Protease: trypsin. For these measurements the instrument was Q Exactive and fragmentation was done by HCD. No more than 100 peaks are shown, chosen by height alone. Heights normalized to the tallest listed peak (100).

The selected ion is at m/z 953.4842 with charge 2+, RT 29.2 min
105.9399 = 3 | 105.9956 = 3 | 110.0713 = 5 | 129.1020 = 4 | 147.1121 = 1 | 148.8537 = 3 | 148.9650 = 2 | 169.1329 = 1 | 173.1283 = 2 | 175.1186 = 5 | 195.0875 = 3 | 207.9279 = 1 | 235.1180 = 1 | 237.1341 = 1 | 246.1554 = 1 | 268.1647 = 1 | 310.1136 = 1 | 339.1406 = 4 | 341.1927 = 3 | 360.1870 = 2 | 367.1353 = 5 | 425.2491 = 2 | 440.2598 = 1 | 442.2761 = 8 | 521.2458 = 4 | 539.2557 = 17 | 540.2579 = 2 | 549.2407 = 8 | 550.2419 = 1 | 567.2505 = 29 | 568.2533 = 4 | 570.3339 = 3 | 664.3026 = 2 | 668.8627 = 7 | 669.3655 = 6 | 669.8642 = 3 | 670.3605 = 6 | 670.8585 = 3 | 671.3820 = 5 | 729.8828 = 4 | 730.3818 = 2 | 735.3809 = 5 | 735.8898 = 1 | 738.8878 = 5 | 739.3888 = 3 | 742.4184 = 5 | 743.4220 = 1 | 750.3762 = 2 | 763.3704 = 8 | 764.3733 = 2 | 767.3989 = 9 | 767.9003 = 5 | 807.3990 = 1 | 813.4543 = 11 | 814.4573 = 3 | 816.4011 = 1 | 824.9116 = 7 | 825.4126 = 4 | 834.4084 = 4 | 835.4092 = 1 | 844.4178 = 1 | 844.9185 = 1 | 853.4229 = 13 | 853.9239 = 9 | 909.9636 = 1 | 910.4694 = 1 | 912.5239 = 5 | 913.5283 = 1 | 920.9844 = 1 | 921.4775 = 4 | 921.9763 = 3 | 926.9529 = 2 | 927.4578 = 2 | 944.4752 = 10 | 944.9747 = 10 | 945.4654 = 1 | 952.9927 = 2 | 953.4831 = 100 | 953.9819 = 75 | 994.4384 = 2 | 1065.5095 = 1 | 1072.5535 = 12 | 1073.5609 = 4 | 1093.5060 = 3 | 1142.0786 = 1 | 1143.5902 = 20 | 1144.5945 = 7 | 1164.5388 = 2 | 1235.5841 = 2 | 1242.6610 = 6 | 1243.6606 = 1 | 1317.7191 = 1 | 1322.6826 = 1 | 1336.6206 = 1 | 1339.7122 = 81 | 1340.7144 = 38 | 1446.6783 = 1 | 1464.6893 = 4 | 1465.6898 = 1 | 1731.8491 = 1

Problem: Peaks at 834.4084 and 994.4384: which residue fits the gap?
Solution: It works out to 160.0300, which fits cysteine (C) with carbamidomethylation (residue mass 160.0306).

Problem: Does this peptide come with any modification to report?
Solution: Affirmative: deamidation on N4 and carbamidomethylation on C10.

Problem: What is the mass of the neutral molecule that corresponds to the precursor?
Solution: Taking the proton mass 1.00728 off the m/z and then multiplying by 2 gives 1904.954 Da.

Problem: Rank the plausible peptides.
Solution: SIGN(+0.98)GHPVAC(+57.02)VAATQPVAR
Probability: 0.99
Alternatives: none in contention

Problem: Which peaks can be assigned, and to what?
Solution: 110.0713 = imm. H, 173.1283 = a2, 175.1186 = y1, 195.0875 = internal-GH, 235.1180 = internal-HP, 246.1554 = y2, 268.1647 = internal-PVA, 310.1136 = internal-N(+0.98)GH, 367.1353 = internal-GN(+0.98)GH, 425.2491 = y4-NH3, 442.2761 = y4, 539.2557 = a6, 540.2579 = a6 isotope, 549.2407 = b6-H2O, 550.2419 = b6-H2O isotope, 567.2505 = b6, 568.2533 = b6 isotope, 570.3339 = y5, 664.3026 = b7, 670.3605 = y13++, 670.8585 = y13++ isotope, 671.3820 = y6, 729.8828 = y14-H2O++, 730.3818 = y14-H2O++ isotope, 735.3809 = a8, 738.8878 = y14++, 739.3888 = y14++ isotope, 742.4184 = y7, 743.4220 = y7 isotope, 763.3704 = b8, 764.3733 = b8 isotope, 767.3989 = y15++, 767.9003 = y15++ isotope, 813.4543 = y8, 814.4573 = y8 isotope, 816.4011 = b9-H2O, 824.9116 = y16++, 825.4126 = y16++ isotope, 834.4084 = b9, 835.4092 = b9 isotope, 844.4178 = y17-H2O++, 844.9185 = y17-H2O++ isotope, 853.4229 = y17++, 853.9239 = y17++ isotope, 909.9636 = y18++, 910.4694 = y18++ isotope, 912.5239 = y9, 913.5283 = y9 isotope, 944.4752 = prec-H2O++, 944.9747 = prec-H2O++ isotope, 953.4831 = prec++, 953.9819 = prec++ isotope, 994.4384 = b10, 1065.5095 = a11, 1072.5535 = y10, 1073.5609 = y10 isotope, 1093.5060 = b11, 1143.5902 = y11, 1144.5945 = y11 isotope, 1164.5388 = b12, 1235.5841 = b13, 1242.6610 = y12, 1243.6606 = y12 isotope, 1322.6826 = y13-NH3, 1336.6206 = b14, 1339.7122 = y13, 1340.7144 = y13 isotope, 1446.6783 = b15-H2O, 1464.6893 = b15, 1465.6898 = b15 isotope, 1731.8491 = b18

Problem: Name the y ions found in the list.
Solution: y1, y2, y4, y5, y6, y7, y8, y9, y10, y11, y12, y13, y14, y15, y16, y17 and y18.

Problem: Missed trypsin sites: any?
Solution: There are none.